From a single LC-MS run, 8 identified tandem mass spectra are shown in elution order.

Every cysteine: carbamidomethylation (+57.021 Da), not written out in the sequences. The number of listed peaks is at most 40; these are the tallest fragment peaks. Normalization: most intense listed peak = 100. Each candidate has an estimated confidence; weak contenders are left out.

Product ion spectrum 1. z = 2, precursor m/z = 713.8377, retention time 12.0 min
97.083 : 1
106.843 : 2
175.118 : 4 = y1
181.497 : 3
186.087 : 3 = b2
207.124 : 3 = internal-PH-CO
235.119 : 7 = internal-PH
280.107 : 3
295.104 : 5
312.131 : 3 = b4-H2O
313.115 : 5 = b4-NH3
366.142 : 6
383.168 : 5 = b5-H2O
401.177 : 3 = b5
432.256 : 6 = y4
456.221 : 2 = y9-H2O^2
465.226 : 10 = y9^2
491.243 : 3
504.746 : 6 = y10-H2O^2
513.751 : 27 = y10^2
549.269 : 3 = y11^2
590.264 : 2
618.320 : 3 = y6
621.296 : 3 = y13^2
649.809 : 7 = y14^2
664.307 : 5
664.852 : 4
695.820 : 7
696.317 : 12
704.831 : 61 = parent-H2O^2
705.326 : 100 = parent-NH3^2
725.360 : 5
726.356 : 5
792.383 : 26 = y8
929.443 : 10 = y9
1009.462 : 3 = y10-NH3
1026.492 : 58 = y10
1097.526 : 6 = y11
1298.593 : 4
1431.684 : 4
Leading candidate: QGGSAPHSSGEGSLR (confidence 99%)
Explained intensity: 84%; Observed mass: 1425.661 Da

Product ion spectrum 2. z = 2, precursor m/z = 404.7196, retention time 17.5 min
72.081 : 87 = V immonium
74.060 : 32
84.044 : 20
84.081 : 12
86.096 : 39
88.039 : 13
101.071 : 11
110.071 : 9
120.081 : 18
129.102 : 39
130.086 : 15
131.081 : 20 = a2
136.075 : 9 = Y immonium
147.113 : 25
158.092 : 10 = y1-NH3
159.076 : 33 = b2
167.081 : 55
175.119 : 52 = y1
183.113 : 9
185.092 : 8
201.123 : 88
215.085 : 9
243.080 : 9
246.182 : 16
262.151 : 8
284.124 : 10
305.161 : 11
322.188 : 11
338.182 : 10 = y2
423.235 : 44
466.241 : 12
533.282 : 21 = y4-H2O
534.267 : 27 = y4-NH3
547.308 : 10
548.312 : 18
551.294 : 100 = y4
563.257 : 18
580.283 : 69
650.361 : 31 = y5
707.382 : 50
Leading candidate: SAVNVYR (confidence 95%)
Explained intensity: 37%; Observed mass: 807.425 Da

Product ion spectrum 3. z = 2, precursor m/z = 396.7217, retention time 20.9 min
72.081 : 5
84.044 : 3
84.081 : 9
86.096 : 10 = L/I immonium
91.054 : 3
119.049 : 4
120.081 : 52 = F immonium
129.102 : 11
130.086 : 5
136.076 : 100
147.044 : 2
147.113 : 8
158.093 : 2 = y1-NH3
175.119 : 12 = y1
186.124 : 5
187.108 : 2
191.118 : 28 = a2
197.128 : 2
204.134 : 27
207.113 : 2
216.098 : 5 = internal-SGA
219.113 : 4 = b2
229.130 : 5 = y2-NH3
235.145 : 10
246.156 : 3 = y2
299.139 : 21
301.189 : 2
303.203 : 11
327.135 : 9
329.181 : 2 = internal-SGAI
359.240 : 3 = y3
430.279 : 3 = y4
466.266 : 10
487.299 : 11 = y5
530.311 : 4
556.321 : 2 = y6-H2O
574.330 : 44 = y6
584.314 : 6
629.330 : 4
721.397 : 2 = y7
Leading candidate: AFSGAIAR (confidence 99%)
Explained intensity: 42%; Observed mass: 791.429 Da

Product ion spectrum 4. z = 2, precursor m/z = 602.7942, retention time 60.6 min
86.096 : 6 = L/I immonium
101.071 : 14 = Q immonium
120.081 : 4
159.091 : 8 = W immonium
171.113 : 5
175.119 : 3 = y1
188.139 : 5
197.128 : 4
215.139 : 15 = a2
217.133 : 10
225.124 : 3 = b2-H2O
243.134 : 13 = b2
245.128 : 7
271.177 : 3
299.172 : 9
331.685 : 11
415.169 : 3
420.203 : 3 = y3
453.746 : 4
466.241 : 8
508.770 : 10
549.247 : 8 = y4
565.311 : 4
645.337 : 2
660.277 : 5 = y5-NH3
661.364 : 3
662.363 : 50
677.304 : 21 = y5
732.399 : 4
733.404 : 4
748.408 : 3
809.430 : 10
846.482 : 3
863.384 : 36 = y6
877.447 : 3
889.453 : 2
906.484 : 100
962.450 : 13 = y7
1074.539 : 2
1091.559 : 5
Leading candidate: ELVWQEMNR (confidence 99%)
Explained intensity: 35%; Observed mass: 1203.574 Da
Further peaks fit a co-eluting peptide: LGQPFPVYAGR, charge 2, m/z 602.83; its peaks: 171.11 = b2; 299.17 = b3; 466.24 = y4; 565.31 = y5; 662.36 = y6; 809.43 = y7; 906.48 = y8; 1091.56 = y10

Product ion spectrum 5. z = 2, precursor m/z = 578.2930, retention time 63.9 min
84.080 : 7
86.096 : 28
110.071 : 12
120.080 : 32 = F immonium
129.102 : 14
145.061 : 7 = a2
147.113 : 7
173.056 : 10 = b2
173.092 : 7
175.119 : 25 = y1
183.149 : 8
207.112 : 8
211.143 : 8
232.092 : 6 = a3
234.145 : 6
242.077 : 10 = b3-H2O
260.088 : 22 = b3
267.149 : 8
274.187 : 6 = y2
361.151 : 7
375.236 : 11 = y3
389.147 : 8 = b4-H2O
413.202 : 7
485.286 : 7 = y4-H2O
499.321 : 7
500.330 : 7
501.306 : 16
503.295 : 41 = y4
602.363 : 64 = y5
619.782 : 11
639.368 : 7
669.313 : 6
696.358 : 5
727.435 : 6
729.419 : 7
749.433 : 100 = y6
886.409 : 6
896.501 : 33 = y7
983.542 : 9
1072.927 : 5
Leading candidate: DGSFFVQTVR (confidence 99%)
Explained intensity: 63%; Observed mass: 1154.571 Da

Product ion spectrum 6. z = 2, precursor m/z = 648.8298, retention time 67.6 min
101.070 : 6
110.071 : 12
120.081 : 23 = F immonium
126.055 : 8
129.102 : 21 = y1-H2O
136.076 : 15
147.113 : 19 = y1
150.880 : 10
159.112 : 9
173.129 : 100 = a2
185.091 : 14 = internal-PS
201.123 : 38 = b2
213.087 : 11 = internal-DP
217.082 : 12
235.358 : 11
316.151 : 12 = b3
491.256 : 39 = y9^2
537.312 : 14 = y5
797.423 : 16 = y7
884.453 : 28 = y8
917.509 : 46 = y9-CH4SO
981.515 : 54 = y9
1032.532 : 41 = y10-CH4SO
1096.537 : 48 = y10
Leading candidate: TVDPSM[Oxidation]LGFSVK (confidence 99%)
Explained intensity: 86%; Observed mass: 1295.645 Da

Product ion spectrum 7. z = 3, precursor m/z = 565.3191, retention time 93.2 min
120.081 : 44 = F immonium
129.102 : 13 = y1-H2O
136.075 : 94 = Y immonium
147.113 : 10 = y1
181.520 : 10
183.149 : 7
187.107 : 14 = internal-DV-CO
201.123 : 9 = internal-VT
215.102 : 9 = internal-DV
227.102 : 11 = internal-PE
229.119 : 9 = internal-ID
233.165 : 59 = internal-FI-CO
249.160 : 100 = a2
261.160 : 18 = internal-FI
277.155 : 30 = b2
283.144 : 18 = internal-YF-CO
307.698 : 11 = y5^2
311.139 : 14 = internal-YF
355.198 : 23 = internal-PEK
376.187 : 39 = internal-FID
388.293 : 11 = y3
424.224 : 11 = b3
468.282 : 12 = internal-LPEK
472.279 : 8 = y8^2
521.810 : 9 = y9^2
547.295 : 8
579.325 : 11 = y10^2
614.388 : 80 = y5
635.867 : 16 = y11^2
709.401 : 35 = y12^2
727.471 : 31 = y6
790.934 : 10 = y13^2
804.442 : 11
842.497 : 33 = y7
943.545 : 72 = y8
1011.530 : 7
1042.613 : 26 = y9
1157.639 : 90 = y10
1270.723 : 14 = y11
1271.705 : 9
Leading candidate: LYFIDVTDLPEKLK (confidence 99%)
Explained intensity: 95%; Observed mass: 1692.935 Da

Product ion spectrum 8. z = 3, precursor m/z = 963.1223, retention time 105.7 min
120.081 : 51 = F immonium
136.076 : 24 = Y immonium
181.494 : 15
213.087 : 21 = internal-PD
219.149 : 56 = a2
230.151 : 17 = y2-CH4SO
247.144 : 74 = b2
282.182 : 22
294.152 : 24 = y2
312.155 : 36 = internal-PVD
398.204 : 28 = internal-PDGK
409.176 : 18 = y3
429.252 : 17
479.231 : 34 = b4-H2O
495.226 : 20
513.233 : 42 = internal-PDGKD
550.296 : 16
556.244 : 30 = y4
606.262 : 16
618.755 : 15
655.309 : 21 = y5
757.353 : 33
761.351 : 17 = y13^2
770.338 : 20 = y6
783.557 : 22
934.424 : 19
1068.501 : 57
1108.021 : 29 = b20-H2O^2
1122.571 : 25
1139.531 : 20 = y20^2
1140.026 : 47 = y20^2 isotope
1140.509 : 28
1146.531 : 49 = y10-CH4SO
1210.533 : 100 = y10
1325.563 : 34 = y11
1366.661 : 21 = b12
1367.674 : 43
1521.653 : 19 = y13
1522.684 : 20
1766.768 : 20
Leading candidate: VFYSLPDGKDPFPVDPDVEDVFDM[Oxidation]K (confidence 90%)
Explained intensity: 68%; Observed mass: 2886.345 Da

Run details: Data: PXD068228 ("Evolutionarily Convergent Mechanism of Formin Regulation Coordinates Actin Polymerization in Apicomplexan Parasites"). The sample is from Toxoplasma gondii ME49. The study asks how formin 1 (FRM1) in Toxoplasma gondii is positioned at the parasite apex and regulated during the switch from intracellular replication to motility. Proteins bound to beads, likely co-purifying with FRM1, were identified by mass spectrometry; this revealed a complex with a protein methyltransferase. Sample details: strain: ME49; extract: in-gel tryptic digest. The protein sample was treated with trypsin for digestion. Mass spectrometer used: Orbitrap Eclipse.